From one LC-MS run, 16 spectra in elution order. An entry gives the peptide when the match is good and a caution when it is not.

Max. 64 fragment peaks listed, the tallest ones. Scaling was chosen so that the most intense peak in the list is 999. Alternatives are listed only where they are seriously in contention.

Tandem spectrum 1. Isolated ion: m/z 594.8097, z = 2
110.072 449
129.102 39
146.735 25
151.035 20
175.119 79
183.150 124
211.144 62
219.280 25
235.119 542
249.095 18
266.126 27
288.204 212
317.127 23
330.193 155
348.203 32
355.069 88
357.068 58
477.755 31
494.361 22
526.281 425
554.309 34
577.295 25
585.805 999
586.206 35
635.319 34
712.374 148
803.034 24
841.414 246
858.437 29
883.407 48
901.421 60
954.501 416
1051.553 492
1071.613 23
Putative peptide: HPLEGTHELR
Reliability: high, 99%
Matched intensity: 91% | Species: Homo sapiens | Order not shown by the fragments: G5-T6, H7-E8
Marked peaks: imm H at 110.072 | y(1) at 175.119 | int(PL-CO) at 183.150 | int(PL) at 211.144 | b(2) at 235.119 | y(2) at 288.204 | b(3)-H2O at 330.193 | b(3) at 348.203 | y(8)++ at 477.755 | y(9)++ at 526.281 | y(4) at 554.309 | precursor-H2O++ at 585.805 | b(6) at 635.319 | y(6) at 712.374 | y(7) at 841.414 | b(8)-H2O at 883.407 | b(8) at 901.421 | y(8) at 954.501 | y(9) at 1051.553

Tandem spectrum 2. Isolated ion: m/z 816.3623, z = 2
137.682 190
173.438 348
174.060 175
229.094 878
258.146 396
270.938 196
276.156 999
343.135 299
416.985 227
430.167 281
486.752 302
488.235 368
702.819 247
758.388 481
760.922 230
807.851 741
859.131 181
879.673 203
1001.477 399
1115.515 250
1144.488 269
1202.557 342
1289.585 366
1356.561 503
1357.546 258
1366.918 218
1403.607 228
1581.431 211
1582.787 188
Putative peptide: NNNSSNWGGGRPDEK
Reliability: high, 99%
Matched intensity: 68% | Species: Homo sapiens | Order not shown by the fragments: W7-G8, G9-R11, P12-D13, E14-K15
Marked peaks: b(2) at 229.094 | y(2)-H2O at 258.146 | y(2) at 276.156 | b(3) at 343.135 | b(4) at 430.167 | y(4) at 488.235 | y(7) at 758.388 | precursor-NH3++ at 807.851 | y(9) at 1001.477 | y(10) at 1115.515 | b(11) at 1144.488 | y(11) at 1202.557 | y(12) at 1289.585 | b(13) at 1356.561 | y(13) at 1403.607

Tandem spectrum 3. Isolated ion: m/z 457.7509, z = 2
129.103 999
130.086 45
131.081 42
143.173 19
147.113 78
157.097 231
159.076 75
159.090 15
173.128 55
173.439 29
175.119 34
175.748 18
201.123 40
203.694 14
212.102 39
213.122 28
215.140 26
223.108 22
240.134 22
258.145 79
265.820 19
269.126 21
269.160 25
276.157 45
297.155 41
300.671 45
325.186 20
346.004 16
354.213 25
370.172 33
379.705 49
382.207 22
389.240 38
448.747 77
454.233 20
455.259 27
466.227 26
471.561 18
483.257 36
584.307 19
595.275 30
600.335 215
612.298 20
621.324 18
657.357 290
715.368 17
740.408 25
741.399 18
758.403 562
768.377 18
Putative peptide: GVTGPNIEK
Reliability: high, 99%
Matched intensity: 85% | Species: Homo sapiens | Order not shown by the fragments: G1-V2, P5-N6
Marked peaks: a(2) at 129.103 | y(1)-NH3 at 130.086 | int(TG-CO) at 131.081 | y(1) at 147.113 | b(2) at 157.097 | int(TG) at 159.076 | int(VT-CO) at 173.128 | int(VT) at 201.123 | int(PN) at 212.102 | b(3)-H2O at 240.134 | b(3) at 258.145 | int(GPN) at 269.126 | y(2) at 276.157 | b(4)-H2O at 297.155 | y(5)++ at 300.671 | int(PNI) at 325.186 | int(TGPN) at 370.172 | y(7)++ at 379.705 | int(GPNI) at 382.207 | y(3) at 389.240 | precursor-H2O++ at 448.747 | int(PNIE) at 454.233 | y(5) at 600.335 | y(6) at 657.357 | y(7) at 758.403

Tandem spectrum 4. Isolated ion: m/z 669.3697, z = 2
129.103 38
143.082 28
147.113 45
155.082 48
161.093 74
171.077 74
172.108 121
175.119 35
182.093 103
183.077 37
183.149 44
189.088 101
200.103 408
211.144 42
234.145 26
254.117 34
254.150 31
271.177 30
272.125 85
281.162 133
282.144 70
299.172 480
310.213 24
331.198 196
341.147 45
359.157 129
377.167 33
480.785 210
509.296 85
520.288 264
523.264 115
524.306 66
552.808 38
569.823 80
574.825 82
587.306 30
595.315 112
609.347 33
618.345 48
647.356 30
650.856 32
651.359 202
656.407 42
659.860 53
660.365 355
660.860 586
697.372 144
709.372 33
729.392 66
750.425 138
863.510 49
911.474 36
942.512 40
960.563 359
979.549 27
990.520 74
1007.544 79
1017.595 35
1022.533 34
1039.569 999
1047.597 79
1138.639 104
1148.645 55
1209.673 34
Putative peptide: QAVPGRPGPFPSK
Reliability: high, 99%
Matched intensity: 62% | Species: Homo sapiens | Order not shown by the fragments: G5-R6, P7-F10
Marked peaks: y(1)-H2O at 129.103 | y(1) at 147.113 | int(PG) at 155.082 | a(2) at 172.108 | b(2)-H2O at 182.093 | b(2)-NH3 at 183.077 | b(2) at 200.103 | y(2) at 234.145 | int(VPG) at 254.150 | a(3) at 271.177 | b(3)-H2O at 281.162 | b(3)-NH3 at 282.144 | b(3) at 299.172 | y(3) at 331.198 | y(10)++ at 520.288 | y(11)++ at 569.823 | b(12)-H2O++ at 587.306 | b(6) at 609.347 | precursor-H2O++ at 660.365 | precursor-NH3++ at 660.860 | y(7) at 729.392 | y(9) at 942.512 | a(10) at 979.549 | b(10)-NH3 at 990.520 | b(10) at 1007.544 | y(10)-NH3 at 1022.533 | y(10) at 1039.569 | y(11) at 1138.639 | y(12) at 1209.673
Looks chimeric with: TSTSPIVKSFNR, 2+, precursor 668.86. Ions: y(1) at 175.119 | b(2) at 189.088 | b(4) at 377.167 | y(4) at 523.264 | y(5) at 651.359 | y(6) at 750.425 | y(7) at 863.510 | y(8) at 960.563 | y(9) at 1047.597 | y(10) at 1148.645

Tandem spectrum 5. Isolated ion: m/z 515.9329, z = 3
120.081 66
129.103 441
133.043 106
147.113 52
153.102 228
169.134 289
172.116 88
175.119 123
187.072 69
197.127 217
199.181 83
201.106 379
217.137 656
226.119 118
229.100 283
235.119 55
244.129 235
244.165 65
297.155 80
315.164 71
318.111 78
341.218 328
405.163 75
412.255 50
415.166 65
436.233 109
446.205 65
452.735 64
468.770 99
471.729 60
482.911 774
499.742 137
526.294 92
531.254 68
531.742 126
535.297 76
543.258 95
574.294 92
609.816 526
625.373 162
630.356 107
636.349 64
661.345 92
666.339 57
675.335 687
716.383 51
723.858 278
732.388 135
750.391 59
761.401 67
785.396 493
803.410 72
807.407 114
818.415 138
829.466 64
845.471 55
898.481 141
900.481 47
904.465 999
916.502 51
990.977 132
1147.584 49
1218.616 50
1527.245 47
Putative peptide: VPMADKPGNTVNFR
Reliability: high, 99%
Matched intensity: 48% | Species: Homo sapiens | Order not shown by the fragments: D5-K6, N12-F13
Marked peaks: imm F at 120.081 | a(2) at 169.134 | y(1) at 175.119 | b(2) at 197.127 | int(ADK) at 315.164 | int(MAD) at 318.111 | int(PMAD) at 415.166 | y(3) at 436.233 | int(MADK) at 446.205 | y(8)++ at 452.735 | y(13)+++ at 482.911 | y(4) at 535.297 | int(PMADK) at 543.258 | y(10)++ at 574.294 | y(11)++ at 609.816 | y(5) at 636.349 | y(12)-H2O++ at 666.339 | y(12)++ at 675.335 | y(13)++ at 723.858 | y(6)-H2O at 732.388 | y(6) at 750.391 | y(7) at 807.407 | y(8) at 904.465 | y(10) at 1147.584 | y(11) at 1218.616
Looks chimeric with: MLC[Carbamidomethyl]VNAPPK, 2+, precursor 515.26. Ions: y(1) at 147.113 | y(2) at 244.165 | y(3) at 341.218 | b(3) at 405.163 | y(4) at 412.255 | y(5) at 526.294 | y(7) at 785.396 | y(8) at 898.481

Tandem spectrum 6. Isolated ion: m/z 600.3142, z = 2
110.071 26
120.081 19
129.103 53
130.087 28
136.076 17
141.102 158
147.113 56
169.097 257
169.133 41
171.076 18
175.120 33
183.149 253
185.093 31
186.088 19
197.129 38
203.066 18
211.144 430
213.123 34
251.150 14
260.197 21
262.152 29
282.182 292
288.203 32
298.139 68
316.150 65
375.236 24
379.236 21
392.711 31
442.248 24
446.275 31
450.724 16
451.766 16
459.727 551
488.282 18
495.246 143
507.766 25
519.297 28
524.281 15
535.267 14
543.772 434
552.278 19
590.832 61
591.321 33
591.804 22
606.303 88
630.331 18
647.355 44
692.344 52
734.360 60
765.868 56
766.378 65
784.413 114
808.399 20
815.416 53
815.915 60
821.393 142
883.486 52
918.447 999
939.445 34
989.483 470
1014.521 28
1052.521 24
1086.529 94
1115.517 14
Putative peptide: LPAPSQC[Carbamidomethyl]ALSR
Reliability: high, 99%
Matched intensity: 76% | Species: Homo sapiens | Order not shown by the fragments: none
Marked peaks: int(PA-CO) at 141.102 | int(PA) at 169.097 | y(1) at 175.120 | a(2) at 183.149 | int(PS) at 185.093 | b(2) at 211.144 | y(2) at 262.152 | b(3) at 282.182 | y(3) at 375.236 | b(4) at 379.236 | y(4) at 446.275 | y(8)-H2O++ at 450.724 | y(8)++ at 459.727 | y(9)++ at 495.246 | y(10)++ at 543.772 | precursor-NH3++ at 591.804 | y(5) at 606.303 | y(6) at 734.360 | y(7) at 821.393 | y(8) at 918.447 | y(9) at 989.483 | y(10) at 1086.529

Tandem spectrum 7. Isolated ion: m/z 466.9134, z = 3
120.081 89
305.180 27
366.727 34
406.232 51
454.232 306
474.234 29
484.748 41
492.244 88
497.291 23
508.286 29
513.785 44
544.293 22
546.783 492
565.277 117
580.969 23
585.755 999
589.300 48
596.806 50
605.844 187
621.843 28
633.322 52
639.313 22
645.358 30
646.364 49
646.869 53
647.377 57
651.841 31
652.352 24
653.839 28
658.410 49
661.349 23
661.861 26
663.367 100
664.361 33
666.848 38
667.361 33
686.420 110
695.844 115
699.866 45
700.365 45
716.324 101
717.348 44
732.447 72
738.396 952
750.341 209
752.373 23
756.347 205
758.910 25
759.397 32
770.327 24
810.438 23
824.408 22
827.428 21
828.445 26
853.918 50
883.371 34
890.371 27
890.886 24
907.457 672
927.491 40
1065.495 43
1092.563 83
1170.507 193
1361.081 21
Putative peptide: KEFSPFGSITSAK
Reliability: fairly high, 90%
Matched intensity: 9% | Species: Homo sapiens | Order not shown by the fragments: K1-S4, G7-I9, S11-K13
Marked peaks: imm F at 120.081 | y(3) at 305.180 | y(4) at 406.232 | b(4)-H2O at 474.234 | b(4) at 492.244 | b(5) at 589.300 | y(7)-H2O at 645.358 | y(7) at 663.367 | precursor++ at 699.866 | precursor++ iso1 at 700.365 | y(8) at 810.438

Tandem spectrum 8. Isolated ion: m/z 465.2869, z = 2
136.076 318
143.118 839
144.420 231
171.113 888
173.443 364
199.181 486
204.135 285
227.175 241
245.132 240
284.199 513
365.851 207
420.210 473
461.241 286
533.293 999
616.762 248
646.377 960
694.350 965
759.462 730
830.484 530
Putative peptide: VAIIITDGK
Reliability: medium, 70%
Runners-up: IGILITDGK (very low, 25%)
Marked peaks, taking the likeliest candidate: a(2) at 143.118 | b(2) at 171.113 | int(II-CO) at 199.181 | y(2) at 204.135 | int(II) at 227.175 | b(3) at 284.199 | y(4) at 420.210 | y(5) at 533.293 | y(6) at 646.377 | y(7) at 759.462

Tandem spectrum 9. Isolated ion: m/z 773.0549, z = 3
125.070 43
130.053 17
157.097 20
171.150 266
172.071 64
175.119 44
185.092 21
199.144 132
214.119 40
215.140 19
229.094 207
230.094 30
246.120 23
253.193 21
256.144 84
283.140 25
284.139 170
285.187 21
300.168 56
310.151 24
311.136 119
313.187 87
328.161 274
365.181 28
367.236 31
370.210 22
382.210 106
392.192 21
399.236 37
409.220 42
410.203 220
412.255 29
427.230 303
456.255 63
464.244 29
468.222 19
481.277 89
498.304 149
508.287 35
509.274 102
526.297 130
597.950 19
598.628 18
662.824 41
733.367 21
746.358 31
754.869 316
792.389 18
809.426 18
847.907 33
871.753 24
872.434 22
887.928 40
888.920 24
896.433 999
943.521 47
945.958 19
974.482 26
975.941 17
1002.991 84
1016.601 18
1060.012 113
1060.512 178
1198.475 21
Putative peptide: VVNGGVPWPSPC[Carbamidomethyl]PSPSSRPPSR
Reliability: fairly high, 90%
Matched intensity: 82% | Species: Homo sapiens | Order not shown by the fragments: P9-S10, P11-R18, P19-S21
Marked peaks: int(GV) at 157.097 | a(2) at 171.150 | int(NG) at 172.071 | y(1) at 175.119 | int(PS) at 185.092 | b(2) at 199.144 | int(VN) at 214.119 | int(NGG) at 229.094 | int(PW-CO) at 256.144 | int(PW) at 284.139 | a(3) at 285.187 | b(3) at 313.187 | int(VNGG) at 328.161 | b(4) at 370.210 | a(5) at 399.236 | b(5)-H2O at 409.220 | b(5)-NH3 at 410.203 | b(5) at 427.230 | y(4) at 456.255 | int(PWPS) at 468.222 | a(6) at 498.304 | b(6)-H2O at 508.287 | b(6)-NH3 at 509.274 | b(6) at 526.297 | y(12)++ at 662.824 | y(14)-NH3++ at 746.358 | y(14)++ at 754.869 | b(8) at 809.426 | y(15)++ at 847.907 | y(16)-NH3++ at 887.928 | y(16)++ at 896.433 | y(17)++ at 945.958 | y(18)++ at 974.482 | y(19)++ at 1002.991 | y(20)++ at 1060.012 | y(20)++ iso1 at 1060.512

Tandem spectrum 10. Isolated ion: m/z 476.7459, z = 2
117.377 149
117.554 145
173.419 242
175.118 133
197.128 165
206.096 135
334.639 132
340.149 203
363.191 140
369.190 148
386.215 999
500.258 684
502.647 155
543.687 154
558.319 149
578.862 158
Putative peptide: [Gln->pyro-Glu]-QLDLNPNR
Reliability: high, 99%
Matched intensity: 60% | Species: Homo sapiens | Order not shown by the fragments: Q1-D3, P6-N7
Marked peaks: y(1) at 175.118 | a(2) at 197.128 | b(3) at 340.149 | y(3)-NH3 at 369.190 | y(3) at 386.215 | y(4) at 500.258

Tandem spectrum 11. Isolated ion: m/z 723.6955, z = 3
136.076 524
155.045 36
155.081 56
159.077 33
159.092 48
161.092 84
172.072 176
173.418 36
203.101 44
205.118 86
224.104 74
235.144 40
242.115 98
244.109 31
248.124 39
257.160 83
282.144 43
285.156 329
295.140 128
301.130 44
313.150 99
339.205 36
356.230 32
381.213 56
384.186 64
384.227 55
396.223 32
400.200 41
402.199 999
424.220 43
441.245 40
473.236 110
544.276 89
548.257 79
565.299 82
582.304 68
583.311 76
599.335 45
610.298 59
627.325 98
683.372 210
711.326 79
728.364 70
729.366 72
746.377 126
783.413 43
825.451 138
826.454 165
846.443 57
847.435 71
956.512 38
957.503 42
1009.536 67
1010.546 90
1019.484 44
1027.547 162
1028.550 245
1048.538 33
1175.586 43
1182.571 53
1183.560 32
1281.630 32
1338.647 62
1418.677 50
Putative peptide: GNIVGWGVTEIQPHGGAQYVS
Reliability: fairly high, 90%
Matched intensity: 30% | Species: Homo sapiens | Order not shown by the fragments: G1-N2, G7-V8, T9-Y19, V20-S21
Marked peaks: imm Y at 136.076 | b(2)-NH3 at 155.045 | imm W at 159.092 | b(2) at 172.072 | y(2) at 205.118 | a(3) at 257.160 | b(3) at 285.156 | int(GWG) at 301.130 | int(IQP) at 339.205 | a(4) at 356.230 | b(4) at 384.227 | int(VGWG) at 400.200 | b(5)-NH3 at 424.220 | b(5) at 441.245 | int(PHGGAQ) at 548.257 | a(6) at 599.335 | b(6)-NH3 at 610.298 | b(6) at 627.325 | b(8) at 783.413

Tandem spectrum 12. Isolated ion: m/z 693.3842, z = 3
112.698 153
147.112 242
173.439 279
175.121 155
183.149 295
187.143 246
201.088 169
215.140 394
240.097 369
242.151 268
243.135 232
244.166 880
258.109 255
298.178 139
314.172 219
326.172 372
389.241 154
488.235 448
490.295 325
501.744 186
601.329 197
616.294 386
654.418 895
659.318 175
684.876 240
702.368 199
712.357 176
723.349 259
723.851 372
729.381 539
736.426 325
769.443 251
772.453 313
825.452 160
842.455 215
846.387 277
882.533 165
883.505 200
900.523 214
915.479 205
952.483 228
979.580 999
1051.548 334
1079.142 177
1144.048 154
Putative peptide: ITSEGQILEQPLDPSLIPK
Reliability: high, 99%
Matched intensity: 58% | Species: Homo sapiens | Order not shown by the fragments: I1-T2, S3-G5, E9-Q10, P14-I17
Marked peaks: y(1) at 147.112 | a(2) at 187.143 | b(2) at 215.140 | int(EQ-H2O) at 240.097 | int(QI) at 242.151 | int(LE) at 243.135 | y(2) at 244.166 | int(EQ) at 258.109 | int(PSL) at 298.178 | int(PLD) at 326.172 | b(5) at 488.235 | y(9)++ at 490.295 | b(6) at 616.294 | y(6) at 654.418 | b(7)-NH3 at 712.357 | b(7) at 729.381 | y(7) at 769.443 | b(8) at 842.455 | y(8) at 882.533 | y(9) at 979.580

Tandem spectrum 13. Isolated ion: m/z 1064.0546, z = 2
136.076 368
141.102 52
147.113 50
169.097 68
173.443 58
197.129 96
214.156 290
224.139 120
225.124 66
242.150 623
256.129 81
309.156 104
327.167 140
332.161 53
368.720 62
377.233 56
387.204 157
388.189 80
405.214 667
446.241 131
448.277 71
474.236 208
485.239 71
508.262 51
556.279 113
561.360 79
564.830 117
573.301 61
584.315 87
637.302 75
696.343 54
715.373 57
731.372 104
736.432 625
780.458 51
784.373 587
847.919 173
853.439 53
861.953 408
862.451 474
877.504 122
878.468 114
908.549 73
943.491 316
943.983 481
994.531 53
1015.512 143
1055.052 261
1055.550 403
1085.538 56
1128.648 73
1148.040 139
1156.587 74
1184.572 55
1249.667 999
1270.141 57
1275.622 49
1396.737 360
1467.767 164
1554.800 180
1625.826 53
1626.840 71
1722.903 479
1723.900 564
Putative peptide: QLYPASAFPEDFSILTTVK
Reliability: high, 99%
Matched intensity: 69% | Species: Homo sapiens | Order not shown by the fragments: Q1-L2, P9-D11, F12-I14, T16-V18
Marked peaks: imm Y at 136.076 | int(PA-CO) at 141.102 | y(1) at 147.113 | int(PA) at 169.097 | a(2) at 214.156 | b(2)-H2O at 224.139 | b(2)-NH3 at 225.124 | b(2) at 242.150 | int(PAS) at 256.129 | int(PASA) at 327.167 | int(YPA) at 332.161 | b(3)-H2O at 387.204 | b(3)-NH3 at 388.189 | b(3) at 405.214 | y(4) at 448.277 | int(PASAF) at 474.236 | b(4)-NH3 at 485.239 | b(5)-NH3 at 556.279 | y(5) at 561.360 | b(5) at 573.301 | b(7) at 731.372 | y(16)-NH3++ at 853.439 | y(16)++ at 861.953 | y(16)++ iso1 at 862.451 | y(8) at 908.549 | y(17)++ at 943.491 | precursor-H2O++ at 1055.052 | precursor-NH3++ at 1055.550 | y(11) at 1249.667 | y(12) at 1396.737 | y(13) at 1467.767 | y(14) at 1554.800 | y(15) at 1625.826 | y(15) iso1 at 1626.840 | y(16) at 1722.903 | y(16) iso1 at 1723.900

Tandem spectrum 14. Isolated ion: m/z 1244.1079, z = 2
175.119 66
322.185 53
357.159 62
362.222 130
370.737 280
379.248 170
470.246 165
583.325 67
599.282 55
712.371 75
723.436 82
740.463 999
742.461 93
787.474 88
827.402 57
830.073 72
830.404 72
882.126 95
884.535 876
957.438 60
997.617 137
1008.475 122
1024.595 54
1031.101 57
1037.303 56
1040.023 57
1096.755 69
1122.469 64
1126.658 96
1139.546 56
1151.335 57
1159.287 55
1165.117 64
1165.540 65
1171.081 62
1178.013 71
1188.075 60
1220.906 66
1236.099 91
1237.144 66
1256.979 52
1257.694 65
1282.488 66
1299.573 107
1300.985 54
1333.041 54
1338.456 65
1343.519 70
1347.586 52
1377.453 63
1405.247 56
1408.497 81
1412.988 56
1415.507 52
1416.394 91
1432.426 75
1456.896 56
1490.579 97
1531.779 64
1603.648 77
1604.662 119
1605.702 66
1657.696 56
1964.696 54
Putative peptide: IPVC[Carbamidomethyl]IEDEC[Carbamidomethyl]NMELPPAALLFR
Reliability: high, 99%
Matched intensity: 31% | Species: Homo sapiens | Order not shown by the fragments: I1-C4, C9-N10, P15-L19
Marked peaks: y(1) at 175.119 | y(2) at 322.185 | int(PVC[Carbamidomethyl]) at 357.159 | b(4) at 470.246 | b(5) at 583.325 | int(PVC[Carbamidomethyl]IE) at 599.282 | b(6) at 712.371 | y(7) at 787.474 | b(7) at 827.402 | y(8) at 884.535 | y(9) at 997.617 | y(10) at 1126.658 | y(11) at 1257.694 | b(11)-H2O at 1343.519 | b(12) at 1490.579 | y(13) at 1531.779

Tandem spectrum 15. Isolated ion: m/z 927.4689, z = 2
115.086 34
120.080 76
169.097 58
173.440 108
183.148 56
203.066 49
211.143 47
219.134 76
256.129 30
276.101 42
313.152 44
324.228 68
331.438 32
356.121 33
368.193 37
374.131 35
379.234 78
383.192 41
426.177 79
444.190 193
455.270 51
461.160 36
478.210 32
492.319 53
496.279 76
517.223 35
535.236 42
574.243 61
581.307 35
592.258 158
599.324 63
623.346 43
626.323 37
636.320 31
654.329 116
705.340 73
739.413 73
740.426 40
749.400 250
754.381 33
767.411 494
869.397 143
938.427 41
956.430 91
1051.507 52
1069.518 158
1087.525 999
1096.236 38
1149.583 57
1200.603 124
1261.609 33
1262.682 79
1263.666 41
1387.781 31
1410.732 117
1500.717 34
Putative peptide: MGSPAPLLPGDLLGGGSDSI
Reliability: fairly high, 90%
Matched intensity: 76% | Species: Homo sapiens | Order not shown by the fragments: M1-S3, P4-A5, P6-L7, P9-L12, G16-D18, S19-I20
Marked peaks: int(PA) at 169.097 | int(PL-CO) at 183.148 | int(SD) at 203.066 | int(PL) at 211.143 | y(2) at 219.134 | int(SPA) at 256.129 | b(3) at 276.101 | int(GSPA) at 313.152 | int(PLL) at 324.228 | int(PAPL) at 379.234 | int(LPGD) at 383.192 | b(5)-H2O at 426.177 | b(5) at 444.190 | y(5) at 478.210 | int(PAPLL) at 492.319 | int(PGDLL) at 496.279 | y(6)-H2O at 517.223 | y(6) at 535.236 | y(7)-H2O at 574.243 | y(7) at 592.258 | b(7)-H2O at 636.320 | b(7) at 654.329 | y(8) at 705.340 | a(8) at 739.413 | b(8)-H2O at 749.400 | b(8) at 767.411 | y(12)-H2O at 1069.518 | y(12) at 1087.525 | b(12) at 1149.583 | y(13) at 1200.603 | b(13) at 1262.682 | y(15) at 1410.732

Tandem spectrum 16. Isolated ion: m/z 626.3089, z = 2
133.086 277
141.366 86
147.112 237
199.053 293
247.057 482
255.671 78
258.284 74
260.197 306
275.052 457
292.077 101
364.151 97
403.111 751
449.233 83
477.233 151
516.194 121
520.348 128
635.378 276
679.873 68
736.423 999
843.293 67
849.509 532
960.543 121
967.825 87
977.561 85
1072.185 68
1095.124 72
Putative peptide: EEADALYEALK
Reliability: fairly high, 90%
Matched intensity: 31% | Species: Homo sapiens | Order not shown by the fragments: E1-A5, L6-A9
Marked peaks: y(1) at 147.112 | y(2) at 260.197 | int(YEA) at 364.151 | int(ALYE) at 477.233 | b(5) at 516.194 | y(6) at 736.423

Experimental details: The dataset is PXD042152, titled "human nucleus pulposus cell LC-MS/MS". Sampled organism(s): Homo sapiens. Co-immunoprecipitation proteomics in human nucleus pulposus cells to find interaction partners and lysine methylation of proteins regulating TFEB activity, such as PPP1CA and the methyltransferase SUV39H2, in intervertebral disc degeneration. One antibody pull-down was compared with an IgG control pull-down. Sample details: material: nucleus pulposus cells; treatment: antibody immunoprecipitation; extract: co-immunoprecipitate, SDS-PAGE in-gel digest. The protein sample was treated with trypsin for digestion. The mass spectrometer used was Q Exactive, with HCD as the fragmentation method.